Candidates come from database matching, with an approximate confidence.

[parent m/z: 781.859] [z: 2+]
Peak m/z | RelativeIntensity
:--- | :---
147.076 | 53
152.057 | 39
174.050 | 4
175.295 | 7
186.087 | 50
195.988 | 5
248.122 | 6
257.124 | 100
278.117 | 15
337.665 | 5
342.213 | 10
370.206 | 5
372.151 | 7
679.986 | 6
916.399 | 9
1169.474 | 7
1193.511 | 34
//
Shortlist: {"GQALPSSSSVNQEMQ": "fairly confident"}
Monoisotopic mass: 1561.7042 Da
Intensity explained: 76%
Cleavages seen: 5 of 14
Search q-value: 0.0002
Source protein: Exportin-7 (xpo-7, Q18476)
Taxon: Caenorhabditis elegans
Measured neutral mass: 1561.703 Da
Residues the ladder does not order: G1-Q2, P5-E13
Peak annotations: 147.076 is y1 | 186.087 is b2 | 257.124 is b3 | 278.117 is y2 | 342.213 is a4 | 370.206 is b4 | 372.151 is internal NQE | 1193.511 is y11

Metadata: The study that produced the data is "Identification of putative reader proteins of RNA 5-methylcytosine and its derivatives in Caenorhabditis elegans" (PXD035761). Species sampled: Caenorhabditis elegans. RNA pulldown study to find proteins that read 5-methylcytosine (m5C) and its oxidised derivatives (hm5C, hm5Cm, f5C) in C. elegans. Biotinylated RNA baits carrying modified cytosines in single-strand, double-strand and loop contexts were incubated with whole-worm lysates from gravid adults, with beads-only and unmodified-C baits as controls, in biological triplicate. Sample conditions: material: whole worm lysate, RNA bait pulldown; time: gravid adult; medium: NGM plates with E. coli HB101. The protease used was trypsin. Instrument = Q Exactive. The software merged each recognised isotope cluster into one peak at charge 1.